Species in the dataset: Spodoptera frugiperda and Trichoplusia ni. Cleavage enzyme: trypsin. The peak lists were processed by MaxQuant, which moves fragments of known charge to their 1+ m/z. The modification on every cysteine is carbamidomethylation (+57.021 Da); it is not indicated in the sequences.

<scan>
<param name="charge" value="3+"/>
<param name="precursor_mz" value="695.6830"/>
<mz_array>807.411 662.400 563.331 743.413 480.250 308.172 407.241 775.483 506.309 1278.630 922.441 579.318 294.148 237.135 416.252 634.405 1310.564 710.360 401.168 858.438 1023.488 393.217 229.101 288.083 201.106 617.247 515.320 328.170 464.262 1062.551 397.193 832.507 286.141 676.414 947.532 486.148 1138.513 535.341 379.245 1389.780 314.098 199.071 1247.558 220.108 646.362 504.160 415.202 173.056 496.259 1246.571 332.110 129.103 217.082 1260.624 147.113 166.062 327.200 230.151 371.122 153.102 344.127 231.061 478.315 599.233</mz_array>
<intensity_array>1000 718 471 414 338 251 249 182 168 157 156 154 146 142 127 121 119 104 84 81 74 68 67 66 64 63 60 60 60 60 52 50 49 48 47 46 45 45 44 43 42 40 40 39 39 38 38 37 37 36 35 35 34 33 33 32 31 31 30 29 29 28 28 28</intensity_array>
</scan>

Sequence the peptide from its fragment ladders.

For precursor m/z 695.6830 and charge 3+: neutral mass 2084.027 Da.

y series, C-terminal residue first, counted from water plus a proton (19.018):
y1 147.113: +128.095 = K
y2 294.148: +147.035 = M(+15.99)
y3 393.217: +99.069 = V
y4 480.250: +87.033 = S
y5 579.318: +99.068 = V
y6 710.360: +131.042 = M
y7 807.411: +97.051 = P
y8 922.441: +115.030 = D
y9 1023.488: +101.047 = T
y10 1138.513: +115.025 = D
y12 1310.564: +172.051 = possibly D + G (order not shown)
Subtract the last y ion from the whole peptide (MH+): 774.47 = a gap, left open

The b series is read from the N-terminus and starts from a proton (1.007):
b2 237.135: +236.128 = possibly H + V (order not shown)
b3 308.172: +71.037 = A
b4 407.241: +99.069 = V
b5 506.309: +99.068 = V
b6 563.331: +57.022 = G
b7 662.400: +99.069 = V
b8 775.483: +113.083 = L/I
b9 832.507: +57.024 = G
b10 947.532: +115.025 = D
b11 1062.551: +115.019 = D
b13 1278.630: +216.079 = possibly D + T, or E + S (order not shown)

So far the sequence reads [236.128 Da]AVVGVLGDDTDPMVSVM(ox)K, with masses in place of the unread parts. Mass does not tell L from I, so L stands for either.

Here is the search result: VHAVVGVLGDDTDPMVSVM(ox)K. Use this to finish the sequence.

VH accounts for the 236.128 gap (calc. 236.127).
Calculated mass 2084.028 Da; observed 2084.027 Da.

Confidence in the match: secure
Annotation:
* 129.10 = y1-H2O
* 147.11 = y1
* 173.06 = internal GD
* 199.07 = internal DT-H2O
* 201.11 = internal PM-CO
* 217.08 = internal DT
* 229.10 = internal PM
* 230.15 = y2-CH4SO
* 231.06 = internal DD
* 237.14 = b2
* 286.14 = internal LGD
* 288.08 = internal GDD
* 294.15 = y2
* 308.17 = b3
* 314.10 = internal DDT-H2O
* 328.17 = internal PMV
* 332.11 = internal DDT
* 344.13 = internal DPM
* 379.25 = a4
* 393.22 = y3
* 401.17 = internal LGDD
* 407.24 = b4
* 415.20 = internal PMVS
* 416.25 = y4-CH4SO
* 478.32 = a5
* 480.25 = y4
* 506.31 = b5
* 515.32 = y5-CH4SO
* 563.33 = b6
* 579.32 = y5
* 634.41 = a7
* 646.36 = y6-CH4SO
* 662.40 = b7
* 710.36 = y6
* 743.41 = y7-CH4SO
* 775.48 = b8
* 807.41 = y7
* 832.51 = b9
* 858.44 = y8-CH4SO
* 922.44 = y8
* 947.53 = b10
* 1023.49 = y9
* 1062.55 = b11
* 1138.51 = y10
* 1246.57 = y12-CH4SO
* 1260.62 = b13-H2O
* 1278.63 = b13
* 1310.56 = y12